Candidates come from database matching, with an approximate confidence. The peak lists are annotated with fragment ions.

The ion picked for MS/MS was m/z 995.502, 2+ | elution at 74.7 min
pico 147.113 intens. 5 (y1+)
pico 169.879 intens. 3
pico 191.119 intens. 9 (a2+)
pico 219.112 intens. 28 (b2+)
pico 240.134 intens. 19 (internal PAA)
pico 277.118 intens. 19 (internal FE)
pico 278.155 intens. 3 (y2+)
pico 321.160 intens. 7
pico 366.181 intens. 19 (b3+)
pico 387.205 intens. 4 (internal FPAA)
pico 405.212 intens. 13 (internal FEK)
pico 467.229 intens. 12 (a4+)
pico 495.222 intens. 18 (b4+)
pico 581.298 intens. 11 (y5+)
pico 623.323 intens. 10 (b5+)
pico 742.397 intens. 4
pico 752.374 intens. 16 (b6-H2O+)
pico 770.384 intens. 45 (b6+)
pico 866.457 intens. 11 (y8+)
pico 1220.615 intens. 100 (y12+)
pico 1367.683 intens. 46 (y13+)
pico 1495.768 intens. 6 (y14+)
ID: FAFEKFPAADATLTTTMK (firm, 99%)
Chemical formula: C92H140N20O27S
Calculated mass: 1988.9918 Da
Explained intensity: 96%
From protein: Carbamoyl phosphate synthase large chain (carB, A0AAJ5VEA5)
Protein positions: 361-378
Observed mass: 1988.989 Da
Residues the ladder does not order: F1-A2, P7-D10, A11-L13

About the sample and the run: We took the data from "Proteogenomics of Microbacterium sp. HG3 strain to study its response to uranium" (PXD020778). The sample comes from Microbacterium sp. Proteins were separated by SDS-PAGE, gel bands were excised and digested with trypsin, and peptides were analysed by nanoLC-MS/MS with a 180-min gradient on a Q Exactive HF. Sample conditions: strain: HG3. The digest was prepared with trypsin. MS used: Q Exactive HF.